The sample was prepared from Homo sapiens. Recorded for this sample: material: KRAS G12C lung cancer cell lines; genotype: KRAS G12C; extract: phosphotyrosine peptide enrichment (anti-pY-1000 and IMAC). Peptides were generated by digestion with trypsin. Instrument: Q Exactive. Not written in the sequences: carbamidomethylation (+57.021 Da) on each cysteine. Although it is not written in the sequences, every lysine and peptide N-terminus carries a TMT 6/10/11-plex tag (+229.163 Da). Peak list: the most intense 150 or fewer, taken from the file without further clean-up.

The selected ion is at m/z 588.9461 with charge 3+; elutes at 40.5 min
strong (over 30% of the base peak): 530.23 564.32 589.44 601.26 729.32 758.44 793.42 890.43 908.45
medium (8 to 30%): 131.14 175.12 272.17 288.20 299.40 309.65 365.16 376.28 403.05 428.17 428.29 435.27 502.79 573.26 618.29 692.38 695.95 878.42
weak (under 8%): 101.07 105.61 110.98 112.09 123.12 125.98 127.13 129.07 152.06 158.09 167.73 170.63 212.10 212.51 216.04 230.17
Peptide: GY(ph)AQQDTQEFLR
P(correct): 0.99
Elemental formula: C71[13C]4H115N19[15N]O27P
Precursor error: +4.6 ppm
Explained intensity: 58%
Cleavages seen: 10 of 11
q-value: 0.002
From protein: Ubiquitin carboxyl-terminal hydrolase 20 (USP20, Q9Y2K6)
Species: Homo sapiens
Precursor neutral mass: 1763.816 Da
Peaks accounted for:
* 175.12 = y1
* 288.20 = y2
* 435.27 = y3
* 564.32 = y4
* 692.38 = y5
* 793.42 = y6
* 908.45 = y7
* 530.23 = b2
* 601.26 = b3
* 729.32 = b4
* 158.09 = y1-17
* 890.43 = y7-18
* 573.26 = a3
* 101.07 = Imm-Q
* 112.09 = Imm-R-17
* 216.04 = Imm-Y(ph)
* 230.17 = tag ion
* 127.13 = reporter
* 131.14 = reporter